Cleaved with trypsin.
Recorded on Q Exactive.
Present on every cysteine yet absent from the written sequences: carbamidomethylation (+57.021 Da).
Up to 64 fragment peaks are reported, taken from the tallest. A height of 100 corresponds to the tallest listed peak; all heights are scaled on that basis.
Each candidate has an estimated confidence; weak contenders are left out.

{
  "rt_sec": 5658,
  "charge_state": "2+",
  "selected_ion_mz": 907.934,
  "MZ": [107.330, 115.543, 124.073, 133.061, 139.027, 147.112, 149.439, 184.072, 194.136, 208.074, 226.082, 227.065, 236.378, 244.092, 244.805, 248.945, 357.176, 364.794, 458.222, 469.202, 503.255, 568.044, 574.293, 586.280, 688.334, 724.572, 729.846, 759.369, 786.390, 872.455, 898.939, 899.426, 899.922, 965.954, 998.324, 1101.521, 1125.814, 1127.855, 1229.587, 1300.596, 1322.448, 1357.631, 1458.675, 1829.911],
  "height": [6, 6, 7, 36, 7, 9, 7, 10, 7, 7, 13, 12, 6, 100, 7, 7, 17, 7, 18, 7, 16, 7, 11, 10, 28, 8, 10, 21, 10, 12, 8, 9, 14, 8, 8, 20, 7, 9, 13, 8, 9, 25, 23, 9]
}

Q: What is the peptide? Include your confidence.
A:
* DQITGAQNDLANANNQK (confidence 0.99)

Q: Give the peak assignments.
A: y1 at 147.112, b2-H2O at 226.082, b2-NH3 at 227.065, b2 at 244.092, b3 at 357.176, b4 at 458.222, y4 at 503.255, y5 at 574.293, b6 at 586.280, y6 at 688.334, y14(2+) at 729.846, y7 at 759.369, y15(2+) at 786.390, y8 at 872.455, p-NH3(2+) at 899.426, p-NH3(2+)+i at 899.922, y10 at 1101.521, y11 at 1229.587, y13 at 1357.631, y14 at 1458.675

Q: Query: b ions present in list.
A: b2, b3, b4 and b6.

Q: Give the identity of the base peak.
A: It is b2 at m/z 244.092: the first 2 residues (DQ), charge 1+.

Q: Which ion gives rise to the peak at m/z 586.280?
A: The ion at m/z 586.280 is b6, corresponding to the first 6 residues (DQITGA), charge 1+.

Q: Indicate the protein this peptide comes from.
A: Major antigen (Bma-lfi-1.2, A0A4E9EQ38), residues 1777 to 1793 (shared; other genes: 1).